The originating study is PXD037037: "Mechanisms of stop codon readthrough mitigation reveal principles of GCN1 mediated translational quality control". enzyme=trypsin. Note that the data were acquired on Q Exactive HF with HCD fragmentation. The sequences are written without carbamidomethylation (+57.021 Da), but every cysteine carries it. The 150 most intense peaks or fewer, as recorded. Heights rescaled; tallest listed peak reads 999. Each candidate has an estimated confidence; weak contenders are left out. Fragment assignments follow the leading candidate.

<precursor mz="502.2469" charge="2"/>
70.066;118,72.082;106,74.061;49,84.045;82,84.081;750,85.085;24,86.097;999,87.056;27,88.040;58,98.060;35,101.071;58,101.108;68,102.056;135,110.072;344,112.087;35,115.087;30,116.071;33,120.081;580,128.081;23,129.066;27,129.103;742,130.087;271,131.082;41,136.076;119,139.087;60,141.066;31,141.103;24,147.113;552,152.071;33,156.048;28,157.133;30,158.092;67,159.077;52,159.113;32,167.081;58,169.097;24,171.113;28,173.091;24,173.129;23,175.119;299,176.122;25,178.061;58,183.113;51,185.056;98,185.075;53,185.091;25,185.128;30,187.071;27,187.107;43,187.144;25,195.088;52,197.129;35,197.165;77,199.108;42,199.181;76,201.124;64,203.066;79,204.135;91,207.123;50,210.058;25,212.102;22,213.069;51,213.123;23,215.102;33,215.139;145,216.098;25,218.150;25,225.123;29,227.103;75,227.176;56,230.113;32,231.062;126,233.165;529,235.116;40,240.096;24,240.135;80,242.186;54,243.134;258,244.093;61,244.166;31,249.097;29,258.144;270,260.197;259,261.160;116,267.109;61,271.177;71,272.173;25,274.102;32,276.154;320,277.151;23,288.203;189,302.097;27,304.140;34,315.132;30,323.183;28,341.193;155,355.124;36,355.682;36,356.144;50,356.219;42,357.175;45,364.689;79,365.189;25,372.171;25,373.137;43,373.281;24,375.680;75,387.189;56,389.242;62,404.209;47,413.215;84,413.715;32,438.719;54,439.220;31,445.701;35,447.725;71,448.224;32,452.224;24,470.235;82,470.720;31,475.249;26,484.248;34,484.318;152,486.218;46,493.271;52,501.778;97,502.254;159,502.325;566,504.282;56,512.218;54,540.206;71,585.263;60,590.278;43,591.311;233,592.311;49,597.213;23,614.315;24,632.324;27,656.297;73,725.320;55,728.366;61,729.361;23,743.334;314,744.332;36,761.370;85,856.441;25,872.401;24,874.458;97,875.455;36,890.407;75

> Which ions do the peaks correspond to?
147.113 is y1 | 204.135 is y2 | 341.193 is y3 | 470.235 is y4 | 585.263 is y5 | 656.297 is y6 | 743.334 is y7 | 372.171 is y7^2 | 890.407 is y8 | 445.701 is y8^2 | 261.160 is b2 | 129.103 is y1-H2O | 130.087 is y1-NH3 | 187.107 is y2-NH3 | 323.183 is y3-H2O | 452.224 is y4-H2O | 725.320 is y7-H2O | 233.165 is a2 | 274.102 is internal SAD | 84.045 is E-H2O immonium | 84.081 is K-NH3 immonium | 86.097 is L/I immonium | 88.040 is D immonium | 101.108 is K immonium | 102.056 is E immonium | 110.072 is H immonium | 120.081 is F immonium | 85.085 is K-NH3 immonium M+1 | 744.332 is y7 M+1

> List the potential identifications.
LFSADEHGK (prob. 0.99)

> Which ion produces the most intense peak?
m/z 86.097, ion L/I immonium, the immonium ion of leucine or isoleucine.

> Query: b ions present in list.
b2.